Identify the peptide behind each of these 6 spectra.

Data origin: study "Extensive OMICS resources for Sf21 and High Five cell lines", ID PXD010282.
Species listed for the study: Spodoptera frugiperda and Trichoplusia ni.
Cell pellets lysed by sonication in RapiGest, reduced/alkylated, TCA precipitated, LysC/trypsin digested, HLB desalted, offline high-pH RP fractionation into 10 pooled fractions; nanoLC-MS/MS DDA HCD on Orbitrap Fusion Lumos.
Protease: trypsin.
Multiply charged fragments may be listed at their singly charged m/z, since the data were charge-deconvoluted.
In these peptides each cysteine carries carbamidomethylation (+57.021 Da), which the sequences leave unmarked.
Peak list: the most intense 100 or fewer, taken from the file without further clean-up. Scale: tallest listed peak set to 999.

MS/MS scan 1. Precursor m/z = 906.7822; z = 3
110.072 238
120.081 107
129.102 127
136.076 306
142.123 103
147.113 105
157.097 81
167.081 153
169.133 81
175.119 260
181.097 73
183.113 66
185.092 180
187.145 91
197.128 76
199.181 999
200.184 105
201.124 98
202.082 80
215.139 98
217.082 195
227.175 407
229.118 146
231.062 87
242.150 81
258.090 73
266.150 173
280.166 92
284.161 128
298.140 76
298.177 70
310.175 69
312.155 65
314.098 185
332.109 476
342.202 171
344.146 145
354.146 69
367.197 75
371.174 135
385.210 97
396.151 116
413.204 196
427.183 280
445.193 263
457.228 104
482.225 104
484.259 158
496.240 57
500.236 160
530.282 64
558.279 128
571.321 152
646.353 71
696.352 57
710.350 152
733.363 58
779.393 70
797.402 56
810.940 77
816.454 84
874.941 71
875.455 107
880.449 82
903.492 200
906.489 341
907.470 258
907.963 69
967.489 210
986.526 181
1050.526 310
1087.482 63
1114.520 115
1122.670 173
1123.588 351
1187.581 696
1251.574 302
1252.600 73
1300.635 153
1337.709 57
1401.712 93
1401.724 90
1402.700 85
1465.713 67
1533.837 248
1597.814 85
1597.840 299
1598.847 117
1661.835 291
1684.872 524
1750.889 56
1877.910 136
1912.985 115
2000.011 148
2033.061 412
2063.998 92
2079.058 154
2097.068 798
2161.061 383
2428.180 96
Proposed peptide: ILDDTPSVESPVTIHM[Oxidation]SGISSTLM[Oxidation]R, probability 99%
Mass error: -0.2 ppm
Intensity explained: 59%
Protein's organism: Spodoptera frugiperda
Annotation: 175.12 is y1 +R | 710.35 is y6 | 880.45 is y8 +GI | 967.49 is y9 +S | 1114.52 is y10 +M[Oxidation] | 1251.57 is y11 +H | 1465.71 is y13 +TI | 733.36 is y13++ | 1661.84 is y15 +PV | 874.94 is y16++ +S | 1877.91 is y17 +E | 2064.00 is y19 +SV | 2161.06 is y20 +P | 227.18 is b2 +IL | 342.20 is b3 +D | 457.23 is b4 +D | 558.28 is b5 +T | 646.35 is y6-CH4SO | 816.45 is y8-CH4SO | 903.49 is y9-CH4SO | 1050.53 is y10-CH4SO | 1187.58 is y11-CH4SO | 1401.71 is y13-CH4SO | 1597.84 is y15-CH4SO | 1684.87 is y16-CH4SO | 1912.99 is y18-CH4SO | 2000.01 is y19-CH4SO | 2097.07 is y20-CH4SO | 2428.18 is y23-CH4SO | 199.18 is a2 | 530.28 is a5 | 266.15 is int PSV-H2O | 280.17 is int PVT-H2O | 284.16 is int PSV | 298.18 is int PVT | 314.10 is int DDT-H2O | 332.11 is int DDT | 344.15 is int LDD | 385.21 is int TPSV | 413.20 is int PSVE | 445.19 is int LDDT | 500.24 is int PSVES | 110.07 is immonium H | 200.18 is a2 isotope | 1598.85 is y15-CH4SO isotope

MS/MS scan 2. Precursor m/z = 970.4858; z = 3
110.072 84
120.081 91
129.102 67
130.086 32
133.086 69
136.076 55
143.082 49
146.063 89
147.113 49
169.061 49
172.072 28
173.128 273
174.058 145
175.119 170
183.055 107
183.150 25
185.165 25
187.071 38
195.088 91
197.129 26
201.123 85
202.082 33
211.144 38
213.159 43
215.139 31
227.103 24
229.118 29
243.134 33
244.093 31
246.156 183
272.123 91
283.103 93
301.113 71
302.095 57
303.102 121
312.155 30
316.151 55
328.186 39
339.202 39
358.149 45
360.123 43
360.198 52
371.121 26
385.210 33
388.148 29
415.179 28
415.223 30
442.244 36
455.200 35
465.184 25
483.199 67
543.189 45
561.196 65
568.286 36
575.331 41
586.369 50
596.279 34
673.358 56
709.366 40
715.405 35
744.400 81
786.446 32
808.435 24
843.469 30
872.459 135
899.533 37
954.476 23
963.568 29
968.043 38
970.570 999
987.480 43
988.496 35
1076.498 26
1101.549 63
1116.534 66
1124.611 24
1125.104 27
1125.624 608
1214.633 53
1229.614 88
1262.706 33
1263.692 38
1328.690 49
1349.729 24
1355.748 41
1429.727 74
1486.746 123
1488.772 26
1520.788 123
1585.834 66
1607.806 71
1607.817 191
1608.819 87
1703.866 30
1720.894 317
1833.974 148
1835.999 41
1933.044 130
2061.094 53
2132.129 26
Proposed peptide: [Acetyl]-MEGNSTSDIVIISGNSHPELAELIANR, probability 99%
Mass error: +4.1 ppm
Intensity explained: 39%
Annotation: 175.12 is y1 +R | 360.20 is y3 +AN | 586.37 is y5 +LI | 715.41 is y6 +E | 786.45 is y7 +A | 899.53 is y8 +L | 1125.62 is y10 +PE | 1262.71 is y11 +H | 1349.73 is y12 +S | 1520.79 is y14 +GN | 1607.82 is y15 +S | 1720.89 is y16 +I | 1833.97 is y17 +I | 1933.04 is y18 +V | 1124.61 is y21++ +SDI | 174.06 is b1 +[Acetyl]-M | 303.10 is b2 +E | 360.12 is b3 +G | 561.20 is b5 +NS | 385.21 is y7-NH3++ | 1703.87 is y16-NH3 | 543.19 is b5-H2O | 146.06 is a1 | 283.10 is int EGN-H2O | 301.11 is int EGN | 316.15 is int SDI | 328.19 is int DIV | 388.15 is int EGNS | 110.07 is immonium H | 1125.10 is y21++ isotope | 1608.82 is y15 isotope

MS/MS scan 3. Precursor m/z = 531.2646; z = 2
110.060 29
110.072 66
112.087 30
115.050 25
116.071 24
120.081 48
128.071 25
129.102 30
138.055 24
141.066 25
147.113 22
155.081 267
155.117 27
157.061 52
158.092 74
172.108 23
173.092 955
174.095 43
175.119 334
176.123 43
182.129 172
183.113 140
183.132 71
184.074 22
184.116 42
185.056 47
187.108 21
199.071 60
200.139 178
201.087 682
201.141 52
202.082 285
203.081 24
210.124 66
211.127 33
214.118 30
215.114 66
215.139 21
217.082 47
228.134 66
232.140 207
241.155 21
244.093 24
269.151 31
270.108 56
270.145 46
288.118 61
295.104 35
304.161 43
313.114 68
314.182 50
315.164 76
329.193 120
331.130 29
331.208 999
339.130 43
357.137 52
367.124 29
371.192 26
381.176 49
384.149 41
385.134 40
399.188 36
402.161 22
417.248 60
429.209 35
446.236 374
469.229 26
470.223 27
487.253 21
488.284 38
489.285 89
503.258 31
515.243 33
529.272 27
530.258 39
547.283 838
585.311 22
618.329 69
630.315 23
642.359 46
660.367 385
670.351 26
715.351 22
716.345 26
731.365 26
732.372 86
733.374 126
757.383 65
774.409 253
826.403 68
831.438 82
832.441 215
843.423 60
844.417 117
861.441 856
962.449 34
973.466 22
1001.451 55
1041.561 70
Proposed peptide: AESNLTDVGR, probability 99%
Mass error: -0.2 ppm
Intensity explained: 70%
Annotation: 175.12 is y1 +R | 232.14 is y2 +G | 331.21 is y3 +V | 446.24 is y4 +D | 547.28 is y5 +T | 660.37 is y6 +L | 774.41 is y7 +N | 861.44 is y8 +S | 201.09 is b2 +AE | 288.12 is b3 +S | 402.16 is b4 +N | 515.24 is b5 +L | 158.09 is y1-NH3 | 215.11 is y2-NH3 | 314.18 is y3-NH3 | 429.21 is y4-NH3 | 529.27 is y5-H2O | 642.36 is y6-H2O | 757.38 is y7-NH3 | 843.42 is y8-H2O | 844.42 is y8-NH3 | 973.47 is y9-NH3 | 270.11 is b3-H2O | 384.15 is b4-H2O | 385.13 is b4-NH3 | 173.09 is a2 | 487.25 is a5 | 199.07 is int ES-H2O | 200.14 is int NL-CO | 202.08 is int SN | 215.14 is int LT | 217.08 is int ES | 228.13 is int NL | 315.16 is int SNL | 112.09 is immonium R-NH3 | 174.10 is a2 isotope | 176.12 is y1 isotope | 201.14 is int NL-CO isotope

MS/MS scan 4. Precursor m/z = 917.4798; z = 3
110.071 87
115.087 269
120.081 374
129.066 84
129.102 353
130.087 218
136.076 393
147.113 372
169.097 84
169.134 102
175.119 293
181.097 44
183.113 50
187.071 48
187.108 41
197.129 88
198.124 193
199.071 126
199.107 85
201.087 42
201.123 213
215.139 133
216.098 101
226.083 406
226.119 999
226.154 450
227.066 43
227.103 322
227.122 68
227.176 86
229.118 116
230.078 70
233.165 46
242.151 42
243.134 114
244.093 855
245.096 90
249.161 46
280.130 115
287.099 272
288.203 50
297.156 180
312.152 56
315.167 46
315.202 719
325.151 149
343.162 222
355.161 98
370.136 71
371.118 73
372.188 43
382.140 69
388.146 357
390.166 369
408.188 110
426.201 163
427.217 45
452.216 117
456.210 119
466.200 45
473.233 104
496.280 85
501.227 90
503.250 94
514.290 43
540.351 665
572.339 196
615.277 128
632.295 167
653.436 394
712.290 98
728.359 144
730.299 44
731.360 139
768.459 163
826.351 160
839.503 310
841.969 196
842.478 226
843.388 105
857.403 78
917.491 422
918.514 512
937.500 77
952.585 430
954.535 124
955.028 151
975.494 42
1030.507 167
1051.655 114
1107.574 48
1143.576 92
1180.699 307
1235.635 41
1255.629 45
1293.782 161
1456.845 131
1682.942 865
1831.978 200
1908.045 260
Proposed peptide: ENVTGNDIPQPEYIEVLADIPKPAK, probability 99%
Mass error: +0.1 ppm
Intensity explained: 74%
Annotation: 147.11 is y1 +K | 315.20 is y3 +PA | 540.35 is y5 +PK | 653.44 is y6 +I | 768.46 is y7 +D | 839.50 is y8 +A | 952.59 is y9 +L | 1051.66 is y10 +V | 1180.70 is y11 +E | 1293.78 is y12 +I | 1456.85 is y13 +Y | 1682.94 is y15 +PE | 841.97 is y15++ | 1908.05 is y17 +PQ | 954.54 is y17++ | 244.09 is b2 +EN | 343.16 is b3 +V | 501.23 is b5 +TG | 615.28 is b6 +N | 730.30 is b7 +D | 843.39 is b8 +I | 129.10 is y1-H2O | 130.09 is y1-NH3 | 201.12 is y2-NH3 | 226.08 is b2-H2O | 227.07 is b2-NH3 | 325.15 is b3-H2O | 426.20 is b4-H2O | 712.29 is b7-H2O | 826.35 is b8-NH3 | 216.10 is a2 | 315.17 is a3 | 473.23 is a5 | 169.10 is int PA | 187.07 is int AD | 198.12 is int PQ-CO | 199.11 is int PE-CO | 215.14 is int IE-CO | 226.12 is int PQ | 226.15 is int PK | 227.10 is int PE | 229.12 is int DI | 230.08 is int ND | 243.13 is int IE | 287.10 is int GND | 355.16 is int QPE | 372.19 is int NVTG | 388.15 is int TGND | 390.17 is int PEY | 452.22 is int PQPE | 503.25 is int PEYI | 632.30 is int PEYIE | 728.36 is int PQPEYI | 731.36 is int PEYIEV | 136.08 is immonium Y | 245.10 is b2 isotope | 842.48 is y15++ isotope | 955.03 is y17++ isotope

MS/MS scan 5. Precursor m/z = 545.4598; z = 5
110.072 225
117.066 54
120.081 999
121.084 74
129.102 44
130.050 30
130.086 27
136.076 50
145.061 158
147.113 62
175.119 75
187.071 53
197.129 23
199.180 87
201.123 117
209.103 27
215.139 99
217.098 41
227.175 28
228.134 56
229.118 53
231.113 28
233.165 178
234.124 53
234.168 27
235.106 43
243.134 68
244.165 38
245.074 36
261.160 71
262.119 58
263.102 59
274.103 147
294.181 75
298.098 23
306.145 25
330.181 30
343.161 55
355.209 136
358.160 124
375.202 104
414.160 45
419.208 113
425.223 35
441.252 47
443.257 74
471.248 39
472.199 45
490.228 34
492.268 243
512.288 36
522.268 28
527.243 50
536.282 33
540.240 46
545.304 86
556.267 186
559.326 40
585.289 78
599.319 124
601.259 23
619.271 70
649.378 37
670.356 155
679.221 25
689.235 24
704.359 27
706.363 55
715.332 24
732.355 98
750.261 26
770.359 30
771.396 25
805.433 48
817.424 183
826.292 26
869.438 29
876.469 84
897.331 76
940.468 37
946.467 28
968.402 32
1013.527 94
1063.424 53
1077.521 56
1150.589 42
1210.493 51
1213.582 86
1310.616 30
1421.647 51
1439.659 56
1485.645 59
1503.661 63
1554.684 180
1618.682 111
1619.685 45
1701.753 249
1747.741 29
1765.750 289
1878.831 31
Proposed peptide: IEDINFLIFDECHHAVVDHPM[Oxidation]R, probability 99%
Mass error: -0.2 ppm
Intensity explained: 57%
Annotation: 175.12 is y1 +R | 419.21 is y3 +PM[Oxidation] | 556.27 is y4 +H | 770.36 is y6 +VD | 869.44 is y7 +V | 940.47 is y8 +A | 1077.52 is y9 +H | 1503.66 is y12 +ECH | 1618.68 is y13 +D | 540.24 is y13+++ | 1765.75 is y14 +F | 1878.83 is y15 +I | 243.13 is b2 +IE | 358.16 is b3 +D | 471.25 is b4 +I | 585.29 is b5 +N | 732.36 is b6 +F | 355.21 is y3-CH4SO | 492.27 is y4-CH4SO | 706.36 is y6-CH4SO | 805.43 is y7-CH4SO | 876.47 is y8-CH4SO | 1013.53 is y9-CH4SO | 1150.59 is y10-CH4SO | 1310.62 is y11-CH4SO | 1439.66 is y12-CH4SO | 1485.65 is y12-H2O | 1554.68 is y13-CH4SO | 1701.75 is y14-CH4SO | 1747.74 is y14-H2O | 715.33 is b6-NH3 | 215.14 is a2 | 704.36 is a6 | 343.16 is int DIN | 375.20 is int INF | 490.23 is int DINF | 110.07 is immonium H | 120.08 is immonium F | 121.08 is immonium F isotope | 1619.69 is y13 isotope

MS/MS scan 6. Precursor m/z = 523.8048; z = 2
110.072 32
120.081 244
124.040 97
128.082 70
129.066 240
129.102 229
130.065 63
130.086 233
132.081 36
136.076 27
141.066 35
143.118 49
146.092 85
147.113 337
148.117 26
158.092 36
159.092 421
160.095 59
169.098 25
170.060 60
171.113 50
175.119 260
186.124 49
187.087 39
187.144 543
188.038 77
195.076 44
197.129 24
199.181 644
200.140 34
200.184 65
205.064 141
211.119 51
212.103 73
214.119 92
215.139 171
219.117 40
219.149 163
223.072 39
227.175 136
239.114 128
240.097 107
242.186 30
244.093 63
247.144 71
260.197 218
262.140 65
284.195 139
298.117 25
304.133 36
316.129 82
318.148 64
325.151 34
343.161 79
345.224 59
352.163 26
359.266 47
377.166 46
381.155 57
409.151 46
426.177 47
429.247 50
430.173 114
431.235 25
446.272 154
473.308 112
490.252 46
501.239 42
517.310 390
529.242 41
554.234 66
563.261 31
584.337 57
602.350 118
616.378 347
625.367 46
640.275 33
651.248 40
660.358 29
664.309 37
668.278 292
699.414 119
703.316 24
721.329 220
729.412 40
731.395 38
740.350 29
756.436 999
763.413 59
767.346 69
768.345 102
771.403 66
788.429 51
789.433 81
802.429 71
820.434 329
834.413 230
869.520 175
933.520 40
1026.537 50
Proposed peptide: LLGM[Oxidation]VATGLR, probability 99%
Mass error: -0.3 ppm
Intensity explained: 37%
Annotation: 175.12 is y1 +R | 345.22 is y3 +GL | 446.27 is y4 +T | 517.31 is y5 +A | 616.38 is y6 +V | 763.41 is y7 +M[Oxidation] | 820.43 is y8 +G | 933.52 is y9 +L | 227.18 is b2 +LL | 284.20 is b3 +G | 431.24 is b4 +M[Oxidation] | 158.09 is y1-NH3 | 429.25 is y4-NH3 | 699.41 is y7-CH4SO | 756.44 is y8-CH4SO | 802.43 is y8-H2O | 869.52 is y9-CH4SO | 199.18 is a2 | 304.13 is int GM[Oxidation]V | 318.15 is int LGM[Oxidation] | 200.18 is a2 isotope